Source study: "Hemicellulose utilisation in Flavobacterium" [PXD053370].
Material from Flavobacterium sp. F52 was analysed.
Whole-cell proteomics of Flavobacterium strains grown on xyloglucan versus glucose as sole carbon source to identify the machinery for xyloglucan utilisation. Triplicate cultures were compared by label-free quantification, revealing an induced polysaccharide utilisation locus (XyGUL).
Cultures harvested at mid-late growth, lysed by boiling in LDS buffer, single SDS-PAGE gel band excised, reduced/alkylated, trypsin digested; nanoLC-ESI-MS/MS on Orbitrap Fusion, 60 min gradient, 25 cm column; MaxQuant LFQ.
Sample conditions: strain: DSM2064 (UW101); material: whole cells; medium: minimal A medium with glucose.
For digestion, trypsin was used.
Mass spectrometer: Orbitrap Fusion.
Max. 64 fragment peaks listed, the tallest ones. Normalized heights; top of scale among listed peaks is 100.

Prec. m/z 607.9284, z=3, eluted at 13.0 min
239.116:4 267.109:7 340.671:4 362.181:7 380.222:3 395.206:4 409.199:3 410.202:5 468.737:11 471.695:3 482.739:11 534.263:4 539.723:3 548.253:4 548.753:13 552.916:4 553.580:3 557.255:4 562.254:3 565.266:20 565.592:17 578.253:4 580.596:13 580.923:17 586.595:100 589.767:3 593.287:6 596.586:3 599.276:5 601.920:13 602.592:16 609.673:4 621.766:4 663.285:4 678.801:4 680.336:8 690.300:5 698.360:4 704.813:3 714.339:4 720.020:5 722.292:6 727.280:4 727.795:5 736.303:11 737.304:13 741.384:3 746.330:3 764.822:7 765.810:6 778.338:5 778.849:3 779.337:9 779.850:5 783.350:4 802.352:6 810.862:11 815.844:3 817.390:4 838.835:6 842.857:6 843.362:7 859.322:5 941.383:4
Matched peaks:
a2+ 239.12
b2+ 267.11
b6++ 340.67
b3-H2O+ 362.18
b7++ 409.20
b8++ 482.74
b9++ 548.25
parent-CH4SO+++ 586.60
parent-H2O+++ 601.92
b10++ 621.77
b11++ 678.80
b6+ 680.34
y6+ 727.28
b12-NH3++ 727.80
b12++ 736.30
b13++ 764.82
y13++ 778.34
y14-CH4SO++ 810.86
b7+ 817.39
y14++ 842.86
y14++ isotope 843.36
y8-CH4SO+ 941.38
Possible identities: {"HELKGDHFMM[Oxidation]NDGM[Oxidation]K": 0.98}
Modified residues: oxidation on M10 and oxidation on M14
Calculated mass: 1820.7644 Da
Precursor mass error: -0.6 ppm
Backbone bonds with an ion: 10 of 14
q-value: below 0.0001
Neutral mass: 1820.763 Da
Stretches of unproven order: L3-D6, M14-K15